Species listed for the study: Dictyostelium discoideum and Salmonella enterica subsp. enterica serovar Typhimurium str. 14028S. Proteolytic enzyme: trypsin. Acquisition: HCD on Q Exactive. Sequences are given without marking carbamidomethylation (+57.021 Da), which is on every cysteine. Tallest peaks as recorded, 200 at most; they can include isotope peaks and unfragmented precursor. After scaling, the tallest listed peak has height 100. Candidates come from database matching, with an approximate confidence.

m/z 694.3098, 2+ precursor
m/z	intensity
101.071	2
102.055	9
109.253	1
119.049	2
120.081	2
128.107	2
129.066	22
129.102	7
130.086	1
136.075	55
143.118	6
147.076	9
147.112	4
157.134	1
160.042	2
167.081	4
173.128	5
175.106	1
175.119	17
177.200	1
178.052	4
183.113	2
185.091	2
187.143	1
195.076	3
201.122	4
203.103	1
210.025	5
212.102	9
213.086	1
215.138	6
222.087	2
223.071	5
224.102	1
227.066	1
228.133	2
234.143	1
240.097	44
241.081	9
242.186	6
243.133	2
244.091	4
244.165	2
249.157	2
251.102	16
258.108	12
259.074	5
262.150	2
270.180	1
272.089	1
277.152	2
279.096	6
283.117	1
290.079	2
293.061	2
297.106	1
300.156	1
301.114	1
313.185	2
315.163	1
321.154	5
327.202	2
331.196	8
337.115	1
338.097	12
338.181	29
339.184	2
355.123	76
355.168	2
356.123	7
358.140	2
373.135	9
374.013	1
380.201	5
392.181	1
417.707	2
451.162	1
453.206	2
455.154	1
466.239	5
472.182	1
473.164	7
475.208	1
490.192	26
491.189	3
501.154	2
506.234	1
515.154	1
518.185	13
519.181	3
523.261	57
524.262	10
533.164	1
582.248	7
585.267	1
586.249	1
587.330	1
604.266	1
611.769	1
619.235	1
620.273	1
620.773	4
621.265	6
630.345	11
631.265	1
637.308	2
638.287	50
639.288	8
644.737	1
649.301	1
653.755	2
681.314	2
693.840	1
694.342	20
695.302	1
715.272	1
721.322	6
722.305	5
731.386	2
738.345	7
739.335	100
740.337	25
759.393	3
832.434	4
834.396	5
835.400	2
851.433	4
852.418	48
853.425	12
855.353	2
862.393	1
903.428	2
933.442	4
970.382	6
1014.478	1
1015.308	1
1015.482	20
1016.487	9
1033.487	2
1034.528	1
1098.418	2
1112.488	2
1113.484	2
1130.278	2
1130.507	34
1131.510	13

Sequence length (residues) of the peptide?
Its length is 11 residues.

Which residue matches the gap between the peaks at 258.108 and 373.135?
Observed 115.027, residue mass 115.027, matched to aspartate (D).

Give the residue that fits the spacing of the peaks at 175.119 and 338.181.
Delta = 163.062; match: tyrosine (Y) (residue mass 163.063).

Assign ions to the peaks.
175.119 -> y1, 338.181 -> y2, 466.239 -> y3, 523.261 -> y4, 638.287 -> y5, 739.335 -> y6, 852.418 -> y7, 1015.482 -> y8, 1130.507 -> y9, 258.108 -> b2, 373.135 -> b3, 321.154 -> y2-NH3, 506.234 -> y4-NH3, 621.265 -> y5-NH3, 721.322 -> y6-H2O, 722.305 -> y6-NH3, 417.707 -> y7-H2O²⁺, 1112.488 -> y9-H2O, 240.097 -> b2-H2O, 241.081 -> b2-NH3, 355.123 -> b3-H2O, 518.185 -> b4-H2O, 631.265 -> b5-H2O, 102.055 -> a1, 187.143 -> int LT-CO, 215.138 -> int LT, 244.091 -> int QD, 249.157 -> int YL-CO, 251.102 -> int DY-CO, 277.152 -> int YL, 279.096 -> int DY, 301.114 -> int N[Deamidated]GQ, 392.181 -> int DYL, 101.071 -> Imm-Q, 136.075 -> Imm-Y, 339.184 -> y2 iso1, 524.262 -> y4 iso1, 639.288 -> y5 iso1, 740.337 -> y6 iso1, 853.425 -> y7 iso1, 1016.487 -> y8 iso1, 1113.484 -> y9-H2O iso1, 1131.510 -> y9 iso1

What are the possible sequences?
EQDYLTN[Deamidated]GQYR
P(correct): 99%

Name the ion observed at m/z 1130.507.
Assignment for m/z 1130.507: y9, i.e. the last 9 residues (DYLTNGQYR), charge 1+.

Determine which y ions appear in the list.
y1, y2, y3, y4, y5, y6, y7, y8 and y9.